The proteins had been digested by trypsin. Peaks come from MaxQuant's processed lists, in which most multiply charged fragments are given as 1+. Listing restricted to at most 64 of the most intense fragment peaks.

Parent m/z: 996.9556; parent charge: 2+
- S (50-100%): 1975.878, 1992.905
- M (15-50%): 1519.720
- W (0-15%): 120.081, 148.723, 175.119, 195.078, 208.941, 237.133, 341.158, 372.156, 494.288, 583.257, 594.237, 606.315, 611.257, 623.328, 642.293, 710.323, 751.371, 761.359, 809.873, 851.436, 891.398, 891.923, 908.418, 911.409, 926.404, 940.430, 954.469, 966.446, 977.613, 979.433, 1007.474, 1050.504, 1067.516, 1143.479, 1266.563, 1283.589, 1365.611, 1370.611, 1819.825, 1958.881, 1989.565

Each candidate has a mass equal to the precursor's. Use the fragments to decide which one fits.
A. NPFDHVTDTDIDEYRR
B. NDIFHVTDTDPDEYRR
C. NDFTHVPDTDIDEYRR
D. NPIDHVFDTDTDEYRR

Choice A (NPFDHVTDTDIDEYRR). Matches (b and y ions) = 14 for A, 4 for B, 8 for C and 5 for D.

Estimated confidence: 99%
Peak annotations:
120.081 immonium F
175.119 y1
195.078 b2-NH3
237.133 int HV
341.158 b3-H2O
494.288 y3
583.257 y9-NH3²⁺
594.237 b5-NH3
611.257 b5
623.328 y4
642.293 y10²⁺
710.323 b6
851.436 y6
891.398 y14²⁺
926.404 b8
966.446 y7
1050.504 y8-NH3
1067.516 y8
1266.563 y10-NH3
1283.589 y10
1365.611 y11-NH3
1370.611 b12
1519.720 y12
1992.905 precursor